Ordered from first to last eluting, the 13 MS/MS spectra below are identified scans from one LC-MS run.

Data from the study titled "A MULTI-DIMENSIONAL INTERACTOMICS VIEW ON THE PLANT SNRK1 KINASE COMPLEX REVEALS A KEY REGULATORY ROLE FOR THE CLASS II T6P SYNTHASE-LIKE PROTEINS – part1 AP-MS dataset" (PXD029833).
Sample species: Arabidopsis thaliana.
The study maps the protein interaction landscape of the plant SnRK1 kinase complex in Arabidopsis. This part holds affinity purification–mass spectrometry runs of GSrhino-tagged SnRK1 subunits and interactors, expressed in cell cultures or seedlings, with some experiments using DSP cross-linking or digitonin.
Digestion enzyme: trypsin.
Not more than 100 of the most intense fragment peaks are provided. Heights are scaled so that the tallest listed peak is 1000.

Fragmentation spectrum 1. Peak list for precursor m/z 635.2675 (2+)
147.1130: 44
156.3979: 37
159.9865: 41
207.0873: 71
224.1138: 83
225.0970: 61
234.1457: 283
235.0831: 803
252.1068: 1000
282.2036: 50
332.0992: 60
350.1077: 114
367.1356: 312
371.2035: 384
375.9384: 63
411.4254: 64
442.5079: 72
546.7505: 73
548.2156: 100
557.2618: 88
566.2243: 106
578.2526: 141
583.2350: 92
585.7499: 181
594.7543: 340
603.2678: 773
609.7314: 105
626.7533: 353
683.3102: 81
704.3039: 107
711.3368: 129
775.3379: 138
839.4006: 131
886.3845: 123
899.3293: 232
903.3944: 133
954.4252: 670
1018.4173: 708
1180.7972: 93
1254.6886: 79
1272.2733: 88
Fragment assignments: [(147.1130, "y1"), (207.0873, "internal HS-H2O"), (224.1138, "a2"), (225.0970, "internal HS"), (234.1457, "y2"), (235.0831, "b2-NH3"), (252.1068, "b2"), (350.1077, "b3-NH3"), (367.1356, "b3"), (371.2035, "y3"), (548.2156, "b5-H2O"), (557.2618, "y5"), (566.2243, "b5"), (578.2526, "y10^2+"), (603.2678, "parent-CH4SO^2+"), (626.7533, "parent-NH3^2+"), (704.3039, "y6"), (711.3368, "y7-CH4SO"), (775.3379, "y7"), (839.4006, "y8-CH4SO"), (886.3845, "y8-NH3"), (899.3293, "b8"), (903.3944, "y8"), (954.4252, "y9-CH4SO"), (1018.4173, "y9")]
Likeliest peptide: NHDQAM(ox)GEHSK (99%)
Error: +0.0 ppm
Observed mass: 1268.520 Da
Order taken from the database: G7-E8

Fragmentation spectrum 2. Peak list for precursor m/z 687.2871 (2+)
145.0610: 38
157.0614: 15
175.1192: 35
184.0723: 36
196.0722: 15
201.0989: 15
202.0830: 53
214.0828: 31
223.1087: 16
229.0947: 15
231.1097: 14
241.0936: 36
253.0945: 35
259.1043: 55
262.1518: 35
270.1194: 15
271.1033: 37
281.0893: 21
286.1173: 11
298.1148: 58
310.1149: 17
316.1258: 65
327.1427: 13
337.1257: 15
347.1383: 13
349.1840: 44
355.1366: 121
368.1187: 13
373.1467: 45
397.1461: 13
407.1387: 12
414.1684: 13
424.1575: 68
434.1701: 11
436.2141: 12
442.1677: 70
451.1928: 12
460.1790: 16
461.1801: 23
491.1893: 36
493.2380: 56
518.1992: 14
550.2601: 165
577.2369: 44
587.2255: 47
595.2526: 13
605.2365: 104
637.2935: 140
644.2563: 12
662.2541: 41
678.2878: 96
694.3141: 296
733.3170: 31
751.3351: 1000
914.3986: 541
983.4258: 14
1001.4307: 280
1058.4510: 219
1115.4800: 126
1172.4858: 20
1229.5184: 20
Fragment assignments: [(145.0610, "b2"), (175.1192, "y1"), (184.0723, "b3-H2O"), (202.0830, "b3"), (229.0947, "internal GGGG"), (231.1097, "a4"), (241.0936, "b4-H2O"), (259.1043, "b4"), (262.1518, "y2"), (298.1148, "b5-H2O"), (316.1258, "b5"), (349.1840, "y3"), (355.1366, "b6-H2O"), (373.1467, "b6"), (436.2141, "y4"), (442.1677, "b7-H2O"), (460.1790, "b7"), (493.2380, "y5"), (550.2601, "y6"), (605.2365, "b8-H2O"), (637.2935, "y7"), (662.2541, "b9-H2O"), (678.2878, "parent-H2O^2+"), (694.3141, "y8"), (733.3170, "y9-H2O"), (751.3351, "y9"), (914.3986, "y10"), (983.4258, "y11-H2O"), (1001.4307, "y11"), (1058.4510, "y12"), (1115.4800, "y13"), (1172.4858, "y14"), (1229.5184, "y15")]
Likeliest peptide: SGGGGGSYGGSGGSSSR (99%)
Error: -0.5 ppm
Observed mass: 1372.560 Da
Order taken from the database: S1-G2

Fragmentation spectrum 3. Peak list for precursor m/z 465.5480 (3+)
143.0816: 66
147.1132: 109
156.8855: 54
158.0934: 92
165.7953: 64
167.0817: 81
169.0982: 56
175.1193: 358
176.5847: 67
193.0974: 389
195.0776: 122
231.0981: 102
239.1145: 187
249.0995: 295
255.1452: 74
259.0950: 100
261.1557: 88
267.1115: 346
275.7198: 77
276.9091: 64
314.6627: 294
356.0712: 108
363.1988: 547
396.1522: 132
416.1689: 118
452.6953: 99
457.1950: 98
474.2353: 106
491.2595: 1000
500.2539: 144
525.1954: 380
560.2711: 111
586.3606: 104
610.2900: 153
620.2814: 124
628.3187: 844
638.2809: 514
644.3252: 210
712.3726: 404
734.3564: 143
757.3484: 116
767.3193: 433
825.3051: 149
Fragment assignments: [(158.0934, "y1-NH3"), (175.1193, "y1"), (231.0981, "internal EE-CO"), (239.1145, "a2"), (249.0995, "b2-H2O"), (259.0950, "internal EE"), (267.1115, "b2"), (314.6627, "y5^2+"), (363.1988, "y3"), (396.1522, "b3"), (452.6953, "b7^2+"), (474.2353, "y4-NH3"), (491.2595, "y4"), (525.1954, "b4"), (620.2814, "y10-H2O^2+"), (628.3187, "y5"), (638.2809, "b5"), (767.3193, "b6")]
Likeliest peptide: HEEELEHQTSR (99%)
Error: -0.0 ppm
Observed mass: 1393.622 Da
Order taken from the database: H1-E2, T9-S10

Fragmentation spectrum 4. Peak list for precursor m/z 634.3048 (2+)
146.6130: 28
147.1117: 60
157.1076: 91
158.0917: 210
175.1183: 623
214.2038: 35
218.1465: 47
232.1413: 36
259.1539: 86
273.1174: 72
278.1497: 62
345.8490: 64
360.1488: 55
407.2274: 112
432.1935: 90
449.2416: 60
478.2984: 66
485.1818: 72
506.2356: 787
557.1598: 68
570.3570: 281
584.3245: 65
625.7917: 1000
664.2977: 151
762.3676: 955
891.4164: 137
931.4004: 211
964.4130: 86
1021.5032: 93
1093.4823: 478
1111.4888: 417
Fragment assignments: [(157.1076, "y1-H2O"), (158.0917, "y1-NH3"), (175.1183, "y1"), (273.1174, "y2-NH3"), (360.1488, "y3-NH3"), (506.2356, "b4"), (625.7917, "parent-NH3^2+"), (664.2977, "b6"), (762.3676, "y7"), (891.4164, "b8"), (964.4130, "y9"), (1093.4823, "b10"), (1111.4888, "y10")]
Likeliest peptide: RFSDASVQSDR (99%)
Error: -0.2 ppm
Protein match: Heat shock 70 kDa protein 2 (HSP70-2, P22954)
Location: 80-90
Protein's organism: Arabidopsis thaliana
Observed mass: 1266.595 Da
Order taken from the database: S3-D4, A5-S6, V7-Q8, S9-D10

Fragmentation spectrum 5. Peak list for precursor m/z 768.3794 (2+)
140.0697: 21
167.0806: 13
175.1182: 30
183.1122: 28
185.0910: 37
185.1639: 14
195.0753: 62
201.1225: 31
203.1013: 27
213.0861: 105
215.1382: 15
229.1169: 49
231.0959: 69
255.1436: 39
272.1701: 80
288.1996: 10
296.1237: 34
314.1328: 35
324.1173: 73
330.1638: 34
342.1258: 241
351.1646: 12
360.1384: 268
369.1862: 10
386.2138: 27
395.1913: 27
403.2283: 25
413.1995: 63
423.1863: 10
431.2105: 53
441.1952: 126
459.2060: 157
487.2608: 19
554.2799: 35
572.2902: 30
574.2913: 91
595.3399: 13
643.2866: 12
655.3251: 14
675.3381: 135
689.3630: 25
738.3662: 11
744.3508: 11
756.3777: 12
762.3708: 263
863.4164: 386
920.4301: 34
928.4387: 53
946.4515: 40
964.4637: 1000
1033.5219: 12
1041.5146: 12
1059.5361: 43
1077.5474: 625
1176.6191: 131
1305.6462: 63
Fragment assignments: [(175.1182, "y1"), (201.1225, "internal EV-CO"), (203.1013, "a2"), (213.0861, "b2-H2O"), (215.1382, "internal IT"), (229.1169, "internal EV"), (231.0959, "b2"), (255.1436, "y2-NH3"), (272.1701, "y2"), (330.1638, "internal TEV"), (342.1258, "b3-H2O"), (360.1384, "b3"), (369.1862, "y3-NH3"), (386.2138, "y3"), (431.2105, "a4"), (441.1952, "b4-H2O"), (459.2060, "b4"), (487.2608, "y4"), (554.2799, "b5-H2O"), (572.2902, "b5"), (574.2913, "y5"), (655.3251, "b6-H2O"), (675.3381, "y6"), (756.3777, "b7-H2O"), (762.3708, "y7"), (863.4164, "y8"), (946.4515, "y9-H2O"), (964.4637, "y9"), (1059.5361, "y10-H2O"), (1077.5474, "y10"), (1176.6191, "y11"), (1305.6462, "y12")]
Likeliest peptide: ETEVITTSTSTNPR (99%)
Error: -2.1 ppm
Observed mass: 1534.744 Da
Order taken from the database: E1-T2

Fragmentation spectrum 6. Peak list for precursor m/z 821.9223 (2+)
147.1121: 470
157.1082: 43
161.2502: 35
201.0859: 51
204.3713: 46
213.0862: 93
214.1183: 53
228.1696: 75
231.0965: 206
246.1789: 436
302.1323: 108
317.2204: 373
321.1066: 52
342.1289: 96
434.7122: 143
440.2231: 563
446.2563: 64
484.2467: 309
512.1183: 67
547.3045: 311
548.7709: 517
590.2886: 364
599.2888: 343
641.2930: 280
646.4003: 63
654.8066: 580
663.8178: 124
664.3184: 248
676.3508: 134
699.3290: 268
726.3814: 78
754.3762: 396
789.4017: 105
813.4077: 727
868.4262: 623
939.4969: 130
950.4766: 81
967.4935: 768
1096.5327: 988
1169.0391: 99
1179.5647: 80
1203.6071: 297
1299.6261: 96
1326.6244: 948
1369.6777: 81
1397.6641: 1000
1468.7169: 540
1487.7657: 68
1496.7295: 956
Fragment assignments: [(147.1121, "y1"), (201.0859, "internal EA"), (213.0862, "internal ET-H2O"), (214.1183, "internal NV"), (228.1696, "y2-H2O"), (231.0965, "internal ET"), (246.1789, "y2"), (302.1323, "internal TEA"), (317.2204, "y3"), (434.7122, "b8^2+"), (440.2231, "b4"), (446.2563, "y4"), (484.2467, "b9^2+"), (547.3045, "y5"), (548.7709, "b10^2+"), (590.2886, "b11-H2O^2+"), (599.2888, "b11^2+"), (641.2930, "b6"), (654.8066, "b12-H2O^2+"), (663.8178, "b12^2+"), (676.3508, "y6"), (699.3290, "b13^2+"), (726.3814, "a7"), (754.3762, "b7"), (813.4077, "parent-NH3^2+"), (868.4262, "b8"), (939.4969, "a9"), (950.4766, "b9-NH3"), (967.4935, "b9"), (1096.5327, "b10"), (1179.5647, "b11-H2O"), (1203.6071, "y11"), (1326.6244, "b12"), (1397.6641, "b13"), (1468.7169, "y14-H2O"), (1496.7295, "b14")]
Likeliest peptide: RPADNSINVETEAVK (99%)
Error: -1.3 ppm
Observed mass: 1641.830 Da
Order taken from the database: R1-D4, N5-S6

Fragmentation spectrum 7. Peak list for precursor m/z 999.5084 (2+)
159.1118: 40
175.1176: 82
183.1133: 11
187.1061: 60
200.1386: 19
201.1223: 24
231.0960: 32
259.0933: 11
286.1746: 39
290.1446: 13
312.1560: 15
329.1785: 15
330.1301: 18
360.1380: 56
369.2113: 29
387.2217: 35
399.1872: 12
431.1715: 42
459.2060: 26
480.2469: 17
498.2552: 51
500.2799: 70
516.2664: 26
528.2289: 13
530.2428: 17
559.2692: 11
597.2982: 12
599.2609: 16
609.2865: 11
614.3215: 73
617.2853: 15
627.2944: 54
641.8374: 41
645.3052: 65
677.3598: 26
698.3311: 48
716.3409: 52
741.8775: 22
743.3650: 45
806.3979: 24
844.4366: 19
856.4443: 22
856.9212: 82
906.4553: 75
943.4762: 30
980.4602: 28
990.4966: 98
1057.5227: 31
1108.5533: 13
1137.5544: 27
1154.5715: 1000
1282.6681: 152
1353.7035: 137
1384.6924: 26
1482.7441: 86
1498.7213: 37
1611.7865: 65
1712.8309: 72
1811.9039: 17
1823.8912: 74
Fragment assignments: [(159.1118, "a2"), (175.1176, "y1"), (183.1133, "internal VT-H2O"), (187.1061, "b2"), (200.1386, "internal AK"), (201.1223, "internal VT"), (231.0960, "internal TE"), (259.0933, "internal EE"), (286.1746, "b3"), (290.1446, "y2"), (329.1785, "internal EAK"), (330.1301, "internal EEA"), (360.1380, "internal TEE"), (369.2113, "b4-H2O"), (387.2217, "b4"), (431.1715, "internal TEEA"), (459.2060, "internal VTEE"), (498.2552, "b5-H2O"), (500.2799, "y4"), (516.2664, "b5"), (597.2982, "y5-NH3"), (614.3215, "y5"), (627.2944, "b6-H2O"), (641.8374, "y11^2+"), (645.3052, "b6"), (677.3598, "y12^2+"), (698.3311, "b7-H2O"), (716.3409, "b7"), (741.8775, "y13^2+"), (743.3650, "y6"), (806.3979, "y14^2+"), (844.4366, "b8"), (856.4443, "y7"), (856.9212, "y15^2+"), (906.4553, "y16^2+"), (943.4762, "y8"), (990.4966, "parent-H2O^2+"), (1057.5227, "y9"), (1137.5544, "y10-NH3"), (1154.5715, "y10"), (1282.6681, "y11"), (1353.7035, "y12"), (1384.6924, "b13"), (1482.7441, "y13"), (1498.7213, "b14"), (1611.7865, "y14"), (1712.8309, "y15"), (1811.9039, "y16"), (1823.8912, "b17")]
Likeliest peptide: SVVTEEAKPNSIENPIDR (99%)
Error: -2.2 ppm
Observed mass: 1997.002 Da
Order taken from the database: S1-V2, P15-I16

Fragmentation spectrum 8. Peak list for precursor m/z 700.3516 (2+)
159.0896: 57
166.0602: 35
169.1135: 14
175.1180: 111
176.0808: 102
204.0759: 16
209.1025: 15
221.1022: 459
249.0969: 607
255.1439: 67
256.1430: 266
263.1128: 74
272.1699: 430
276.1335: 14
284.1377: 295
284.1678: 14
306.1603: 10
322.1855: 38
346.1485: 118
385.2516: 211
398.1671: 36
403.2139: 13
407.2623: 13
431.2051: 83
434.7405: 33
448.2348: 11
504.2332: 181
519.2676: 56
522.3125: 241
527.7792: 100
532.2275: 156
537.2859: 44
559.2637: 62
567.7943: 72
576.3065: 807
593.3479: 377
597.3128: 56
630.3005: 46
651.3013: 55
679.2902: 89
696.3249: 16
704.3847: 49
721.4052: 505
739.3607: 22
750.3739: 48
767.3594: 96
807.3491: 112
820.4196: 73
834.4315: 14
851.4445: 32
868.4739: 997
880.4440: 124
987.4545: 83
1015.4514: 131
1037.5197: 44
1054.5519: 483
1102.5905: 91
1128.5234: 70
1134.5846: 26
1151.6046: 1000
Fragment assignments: [(159.0896, "immonium W"), (175.1180, "y1"), (209.1025, "internal AH"), (221.1022, "a2"), (249.0969, "b2"), (255.1439, "y2-NH3"), (256.1430, "internal PW-CO"), (272.1699, "y2"), (276.1335, "internal FQ"), (284.1377, "internal PW"), (322.1855, "internal AHL"), (346.1485, "b3"), (385.2516, "y3"), (431.2051, "internal PWF"), (434.7405, "y7^2+"), (504.2332, "a4"), (519.2676, "y8-NH3^2+"), (522.3125, "y4"), (527.7792, "y8^2+"), (532.2275, "b4"), (559.2637, "internal PWFQ"), (567.7943, "y9-NH3^2+"), (576.3065, "y9^2+"), (593.3479, "y5"), (630.3005, "internal PWFQA"), (651.3013, "a5"), (679.2902, "b5"), (704.3847, "y6-NH3"), (721.4052, "y6"), (767.3594, "internal PWFQAH"), (807.3491, "b6"), (851.4445, "y7-NH3"), (868.4739, "y7"), (987.4545, "a8"), (1015.4514, "b8"), (1037.5197, "y8-NH3"), (1054.5519, "y8"), (1128.5234, "b9"), (1134.5846, "y9-NH3"), (1151.6046, "y9")]
Likeliest peptide: (pyro)-QHPWFQAHLPR (99%)
Error: -4.2 ppm
Observed mass: 1398.689 Da
Order taken from the database: Q1-H2

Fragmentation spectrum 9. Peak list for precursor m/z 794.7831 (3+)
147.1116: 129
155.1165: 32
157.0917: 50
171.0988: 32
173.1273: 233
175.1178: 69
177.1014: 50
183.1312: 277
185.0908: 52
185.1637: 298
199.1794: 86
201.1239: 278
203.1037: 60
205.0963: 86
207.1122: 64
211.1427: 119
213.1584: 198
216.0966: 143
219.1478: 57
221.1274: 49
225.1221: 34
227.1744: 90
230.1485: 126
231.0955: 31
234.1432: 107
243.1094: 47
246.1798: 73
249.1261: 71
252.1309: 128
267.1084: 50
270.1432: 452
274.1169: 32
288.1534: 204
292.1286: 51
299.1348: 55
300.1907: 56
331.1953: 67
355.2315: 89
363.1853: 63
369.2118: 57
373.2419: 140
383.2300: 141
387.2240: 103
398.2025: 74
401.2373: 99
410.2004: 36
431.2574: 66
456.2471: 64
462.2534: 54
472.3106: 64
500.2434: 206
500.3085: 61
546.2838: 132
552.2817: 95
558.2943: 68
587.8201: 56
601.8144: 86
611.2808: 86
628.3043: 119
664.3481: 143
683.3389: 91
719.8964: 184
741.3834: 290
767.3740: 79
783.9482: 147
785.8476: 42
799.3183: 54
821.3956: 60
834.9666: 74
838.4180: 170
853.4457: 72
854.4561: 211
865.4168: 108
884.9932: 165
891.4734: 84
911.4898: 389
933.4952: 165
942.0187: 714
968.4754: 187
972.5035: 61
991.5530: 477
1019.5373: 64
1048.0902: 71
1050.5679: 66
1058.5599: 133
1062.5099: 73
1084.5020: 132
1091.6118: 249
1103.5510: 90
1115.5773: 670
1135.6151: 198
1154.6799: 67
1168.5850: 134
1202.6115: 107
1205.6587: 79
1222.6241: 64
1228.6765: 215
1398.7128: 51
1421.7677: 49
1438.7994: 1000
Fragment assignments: [(147.1116, "y1"), (173.1273, "a2"), (177.1014, "internal GF-CO"), (185.0908, "internal TT-H2O"), (185.1637, "internal LV-CO"), (199.1794, "internal II-CO"), (201.1239, "b2"), (203.1037, "internal TT"), (205.0963, "internal GF"), (211.1427, "internal PI"), (213.1584, "internal LV"), (216.0966, "internal NT"), (227.1744, "internal II"), (230.1485, "internal TK"), (234.1432, "y2"), (267.1084, "internal HE"), (270.1432, "b3-H2O"), (288.1534, "b3"), (300.1907, "internal SLV"), (331.1953, "internal TTK"), (355.2315, "internal LLQ"), (363.1853, "y3"), (373.2419, "a4"), (383.2300, "b4-H2O"), (387.2240, "internal SSLV"), (401.2373, "b4"), (456.2471, "y8^2+"), (472.3106, "a5"), (500.2434, "y4"), (500.3085, "b5"), (558.2943, "y10^2+"), (611.2808, "y5-NH3"), (628.3043, "y5"), (719.8964, "y13^2+"), (741.3834, "y6"), (783.9482, "y14^2+"), (854.4561, "y7"), (884.9932, "y16^2+"), (911.4898, "y8"), (933.4952, "y17-NH3^2+"), (942.0187, "y17^2+"), (991.5530, "y18^2+"), (1048.0902, "y19^2+"), (1058.5599, "y9"), (1091.6118, "y20^2+"), (1115.5773, "y10"), (1154.6799, "b11"), (1228.6765, "y11"), (1421.7677, "y13-NH3"), (1438.7994, "y13")]
Likeliest peptide: LSSLVNTTKPIIGFGLLQHESK (99%)
Error: -1.8 ppm
Observed mass: 2381.327 Da
Order taken from the database: L1-S2, P10-I11

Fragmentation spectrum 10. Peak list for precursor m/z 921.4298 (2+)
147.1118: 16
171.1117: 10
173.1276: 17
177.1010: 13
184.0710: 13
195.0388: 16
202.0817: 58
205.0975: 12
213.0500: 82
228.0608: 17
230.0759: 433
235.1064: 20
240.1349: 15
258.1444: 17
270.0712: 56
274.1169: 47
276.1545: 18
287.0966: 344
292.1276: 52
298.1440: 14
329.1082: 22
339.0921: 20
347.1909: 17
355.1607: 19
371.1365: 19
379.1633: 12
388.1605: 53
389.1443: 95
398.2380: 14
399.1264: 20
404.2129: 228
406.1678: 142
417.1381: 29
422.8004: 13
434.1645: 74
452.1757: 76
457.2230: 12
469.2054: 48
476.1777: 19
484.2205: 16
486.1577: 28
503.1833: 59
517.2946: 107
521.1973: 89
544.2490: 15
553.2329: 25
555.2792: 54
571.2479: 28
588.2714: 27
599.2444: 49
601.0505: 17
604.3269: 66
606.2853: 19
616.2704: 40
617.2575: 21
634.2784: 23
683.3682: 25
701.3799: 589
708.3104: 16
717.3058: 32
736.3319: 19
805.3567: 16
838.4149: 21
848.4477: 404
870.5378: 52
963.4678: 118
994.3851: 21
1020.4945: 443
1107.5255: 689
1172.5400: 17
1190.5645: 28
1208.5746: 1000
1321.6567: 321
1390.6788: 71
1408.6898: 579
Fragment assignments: [(147.1118, "y1"), (171.1117, "internal LG"), (177.1010, "internal GF-CO"), (202.0817, "a2"), (205.0975, "internal GF"), (213.0500, "b2-NH3"), (230.0759, "b2"), (235.1064, "internal FS"), (258.1444, "y2-H2O"), (270.0712, "b3-NH3"), (274.1169, "internal GFS-H2O"), (276.1545, "y2"), (287.0966, "b3"), (292.1276, "internal GFS"), (347.1909, "y3"), (404.2129, "y4"), (406.1678, "a4"), (417.1381, "b4-NH3"), (434.1645, "b4"), (503.1833, "b5-H2O"), (517.2946, "y5"), (521.1973, "b5"), (604.3269, "y6"), (606.2853, "a6"), (616.2704, "b6-H2O"), (617.2575, "b6-NH3"), (634.2784, "b6"), (683.3682, "y7-H2O"), (701.3799, "y7"), (848.4477, "y8"), (963.4678, "y9"), (1020.4945, "y10"), (1107.5255, "y11"), (1190.5645, "y12-H2O"), (1208.5746, "y12"), (1321.6567, "y13"), (1390.6788, "y14-H2O"), (1408.6898, "y14")]
Likeliest peptide: NDGFSLTSGDFPSLGAEK (99%)
Error: -1.6 ppm
Observed mass: 1840.845 Da
Order taken from the database: N1-D2

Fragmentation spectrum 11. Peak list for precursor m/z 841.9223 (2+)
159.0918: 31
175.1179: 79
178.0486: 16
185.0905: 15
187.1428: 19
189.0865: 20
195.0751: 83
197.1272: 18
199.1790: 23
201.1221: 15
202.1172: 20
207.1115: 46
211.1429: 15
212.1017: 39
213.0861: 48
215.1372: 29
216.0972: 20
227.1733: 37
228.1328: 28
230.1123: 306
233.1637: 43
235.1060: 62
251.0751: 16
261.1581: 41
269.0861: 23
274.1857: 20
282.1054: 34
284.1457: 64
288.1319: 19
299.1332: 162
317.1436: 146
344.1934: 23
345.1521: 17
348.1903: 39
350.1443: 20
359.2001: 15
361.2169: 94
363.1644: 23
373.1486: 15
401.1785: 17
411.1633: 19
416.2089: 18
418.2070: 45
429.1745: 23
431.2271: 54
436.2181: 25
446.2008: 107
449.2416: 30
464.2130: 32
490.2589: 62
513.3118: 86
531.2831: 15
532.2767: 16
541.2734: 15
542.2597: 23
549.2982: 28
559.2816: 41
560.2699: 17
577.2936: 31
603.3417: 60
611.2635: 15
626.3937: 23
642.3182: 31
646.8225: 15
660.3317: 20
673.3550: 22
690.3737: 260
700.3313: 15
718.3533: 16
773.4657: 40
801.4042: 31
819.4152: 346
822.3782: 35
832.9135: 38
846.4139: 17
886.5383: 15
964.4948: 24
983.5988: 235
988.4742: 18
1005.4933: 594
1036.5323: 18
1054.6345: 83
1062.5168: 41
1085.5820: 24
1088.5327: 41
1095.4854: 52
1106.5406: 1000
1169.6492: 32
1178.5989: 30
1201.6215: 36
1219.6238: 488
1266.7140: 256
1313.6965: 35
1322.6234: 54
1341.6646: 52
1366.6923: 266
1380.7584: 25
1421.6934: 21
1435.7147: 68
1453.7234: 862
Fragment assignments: [(159.0918, "immonium W"), (175.1179, "y1"), (187.1428, "internal LT-CO"), (197.1272, "internal LT-H2O"), (201.1221, "internal SL"), (202.1172, "a2"), (207.1115, "internal SF-CO"), (212.1017, "b2-H2O"), (213.0861, "b2-NH3"), (215.1372, "internal LT"), (216.0972, "internal QS"), (230.1123, "b2"), (233.1637, "internal FL-CO"), (235.1060, "internal SF"), (261.1581, "internal FL"), (274.1857, "y2"), (288.1319, "internal TW"), (299.1332, "b3-H2O"), (317.1436, "b3"), (344.1934, "y3-NH3"), (345.1521, "internal QSF-H2O"), (348.1903, "internal SFL"), (361.2169, "y3"), (363.1644, "internal QSF"), (436.2181, "a4"), (446.2008, "b4-H2O"), (464.2130, "b4"), (490.2589, "y4"), (549.2982, "a5"), (559.2816, "b5-H2O"), (560.2699, "b5-NH3"), (577.2936, "b5"), (603.3417, "y5"), (660.3317, "b6-H2O"), (690.3737, "y6"), (718.3533, "y12-H2O^2+"), (801.4042, "y7-H2O"), (819.4152, "y7"), (832.9135, "parent-H2O^2+"), (846.4139, "b7-H2O"), (988.4742, "y8-NH3"), (1005.4933, "y8"), (1088.5327, "y9-H2O"), (1106.5406, "y9"), (1201.6215, "y10-H2O"), (1219.6238, "y10"), (1322.6234, "b11"), (1366.6923, "y11"), (1435.7147, "y12-H2O"), (1453.7234, "y12")]
Likeliest peptide: TQSFLTWESLESVR (99%)
Error: -0.7 ppm
Observed mass: 1681.830 Da
Order taken from the database: T1-Q2

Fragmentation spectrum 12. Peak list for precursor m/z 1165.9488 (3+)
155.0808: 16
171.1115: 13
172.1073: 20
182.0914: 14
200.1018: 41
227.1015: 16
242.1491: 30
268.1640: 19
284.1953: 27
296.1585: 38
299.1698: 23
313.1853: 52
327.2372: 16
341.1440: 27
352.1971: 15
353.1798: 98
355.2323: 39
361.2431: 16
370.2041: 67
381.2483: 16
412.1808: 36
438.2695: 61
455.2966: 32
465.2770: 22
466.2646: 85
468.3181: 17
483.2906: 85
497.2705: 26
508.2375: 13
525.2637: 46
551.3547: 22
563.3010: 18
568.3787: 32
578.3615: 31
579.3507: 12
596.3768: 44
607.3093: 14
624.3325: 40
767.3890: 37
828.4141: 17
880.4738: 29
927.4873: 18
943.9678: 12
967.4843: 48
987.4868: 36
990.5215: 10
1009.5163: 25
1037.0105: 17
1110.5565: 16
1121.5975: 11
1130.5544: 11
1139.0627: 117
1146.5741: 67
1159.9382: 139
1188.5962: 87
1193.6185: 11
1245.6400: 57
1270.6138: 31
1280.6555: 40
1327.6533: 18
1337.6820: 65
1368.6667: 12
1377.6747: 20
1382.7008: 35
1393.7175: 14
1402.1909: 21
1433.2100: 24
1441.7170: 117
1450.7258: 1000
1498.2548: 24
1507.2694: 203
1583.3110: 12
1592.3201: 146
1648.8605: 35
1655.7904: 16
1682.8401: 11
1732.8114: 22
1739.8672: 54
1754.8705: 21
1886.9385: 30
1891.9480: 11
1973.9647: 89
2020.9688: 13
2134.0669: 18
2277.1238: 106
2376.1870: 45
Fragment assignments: [(171.1115, "internal IG"), (172.1073, "a2"), (182.0914, "b2-H2O"), (200.1018, "b2"), (227.1015, "internal PE"), (242.1491, "internal AIG"), (284.1953, "internal IGL"), (296.1585, "b3-NH3"), (299.1698, "internal NAL"), (313.1853, "b3"), (341.1440, "internal PEN"), (352.1971, "b4-H2O"), (353.1798, "b4-NH3"), (355.2323, "internal AIGL"), (361.2431, "y3"), (370.2041, "b4"), (381.2483, "internal GLLP"), (412.1808, "internal PENA"), (455.2966, "a5"), (465.2770, "b5-H2O"), (466.2646, "b5-NH3"), (483.2906, "b5"), (525.2637, "internal PENAL"), (563.3010, "y5"), (568.3787, "a6"), (578.3615, "b6-H2O"), (579.3507, "b6-NH3"), (596.3768, "b6"), (624.3325, "internal PENALV"), (767.3890, "y7"), (880.4738, "y8"), (943.9678, "y17^2+"), (987.4868, "y18^2+"), (990.5215, "b10-NH3"), (1009.5163, "y9"), (1037.0105, "y19^2+"), (1110.5565, "y20^2+"), (1130.5544, "y21-NH3^2+"), (1139.0627, "y21^2+"), (1146.5741, "y10"), (1159.9382, "parent-H2O^3+"), (1188.5962, "y22^2+"), (1245.6400, "y11"), (1280.6555, "y24^2+"), (1337.6820, "y25^2+"), (1382.7008, "y12"), (1393.7175, "b27^2+"), (1402.1909, "y26^2+"), (1441.7170, "y27-H2O^2+"), (1450.7258, "y27^2+"), (1498.2548, "y28-H2O^2+"), (1507.2694, "y28^2+"), (1583.3110, "y30-H2O^2+"), (1592.3201, "y30^2+"), (1648.8605, "y31^2+"), (1682.8401, "y15"), (1739.8672, "y16"), (1886.9385, "y17"), (1973.9647, "y18"), (2277.1238, "y21"), (2376.1870, "y22")]
Likeliest peptide: QAIGLLPENALVGFVSFGTQAHVHELGFSDLTK (99%)
Error: +1.4 ppm
Observed mass: 3494.825 Da
Order taken from the database: Q1-A2, A10-L11, T19-A21, S29-D30, L31-K33

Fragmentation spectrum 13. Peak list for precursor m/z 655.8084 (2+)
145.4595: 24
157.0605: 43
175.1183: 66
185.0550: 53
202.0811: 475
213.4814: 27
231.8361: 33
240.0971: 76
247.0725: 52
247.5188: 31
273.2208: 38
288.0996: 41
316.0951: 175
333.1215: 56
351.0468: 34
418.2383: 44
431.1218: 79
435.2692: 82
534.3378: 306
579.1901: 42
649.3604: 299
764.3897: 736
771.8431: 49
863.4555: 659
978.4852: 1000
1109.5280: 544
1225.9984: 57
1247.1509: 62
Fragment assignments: [(175.1183, "y1"), (185.0550, "b2-NH3"), (202.0811, "b2"), (247.0725, "internal MD"), (316.0951, "b3-NH3"), (333.1215, "b3"), (418.2383, "y3-NH3"), (431.1218, "b4-NH3"), (435.2692, "y3"), (534.3378, "y4"), (649.3604, "y5"), (764.3897, "y6"), (863.4555, "y7"), (978.4852, "y8"), (1109.5280, "y9")]
Likeliest peptide: SNMDVDDVFLR (99%)
Error: +3.8 ppm
Observed mass: 1309.602 Da
Order taken from the database: S1-N2, F9-L10